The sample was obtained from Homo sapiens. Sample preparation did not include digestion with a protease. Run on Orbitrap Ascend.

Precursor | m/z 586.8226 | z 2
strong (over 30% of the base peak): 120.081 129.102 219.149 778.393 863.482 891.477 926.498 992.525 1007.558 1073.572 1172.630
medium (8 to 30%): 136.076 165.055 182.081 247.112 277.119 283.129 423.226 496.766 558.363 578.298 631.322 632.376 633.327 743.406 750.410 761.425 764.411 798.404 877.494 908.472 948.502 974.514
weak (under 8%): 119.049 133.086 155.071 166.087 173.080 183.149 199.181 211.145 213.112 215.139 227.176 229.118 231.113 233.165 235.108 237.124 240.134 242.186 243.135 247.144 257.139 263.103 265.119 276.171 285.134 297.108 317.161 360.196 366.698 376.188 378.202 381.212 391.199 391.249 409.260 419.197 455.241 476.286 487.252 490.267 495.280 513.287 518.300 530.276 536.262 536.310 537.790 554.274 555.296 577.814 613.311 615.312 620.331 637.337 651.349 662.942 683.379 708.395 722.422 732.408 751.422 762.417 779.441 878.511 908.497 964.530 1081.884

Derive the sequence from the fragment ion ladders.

Precursor neutral mass is 1171.631 Da (m/z 586.8226, charge state 2+).

y ions, from the C-terminus, starting at water plus a proton (19.018):
y1 166.087: +147.069 = F
y3 423.226: +257.139 = a gap that could be E + K, or R + T
y4 536.310: +113.084 = L/I
y5 683.379: +147.069 = F
y6 798.404: +115.025 = D
y7 926.498: +128.094 = K
y8 1073.572: +147.074 = F
From the final y ion to the whole peptide (MH+): 99.07 = V

b series, N-terminal end first, starting from the mass of a proton (1.007):
b2 247.144: +246.137 = a gap that could be F + V
b4 490.267: +243.123 = a gap that could be D + K, or R + S
b5 637.337: +147.070 = F
b7 878.511: +241.174 = a gap that could be K + L/I
b8 1007.558: +129.047 = E
Whole peptide (MH+, less water) minus the last b ion: 147.07 = F

The complement of y 423.226 lies 128.09 from b 878.511: K

For the matched peptide, VFKDFLKEF, the calculated mass is 1171.628 Da. These steps cannot tell L from I.

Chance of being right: 0.99
Explained peaks: {"y(7)": 926.498, "precursor": 1172.630, "y(8)": 1073.572, "Imm-F": 120.081, "a(2)": 219.149, "b(8)": 1007.558, "y(2)-H2O": 277.119, "y(6)": 798.404, "y(3)": 423.226, "y(1)": 166.087, "b(7)": 878.511, "y(5)": 683.379, "b(2)": 247.144, "b(4)": 490.267, "y(7)-H2O": 908.497, "b(5)": 637.337, "y(4)": 536.310, "int. DFL": 376.188, "b(4)-NH3++": 237.124, "b(6)-H2O": 732.408, "precursor-H2O++": 577.814, "b(8)-H2O++": 495.280, "y(4)-H2O": 518.300, "y(7)-NH3++": 455.241, "int. FKD": 391.199}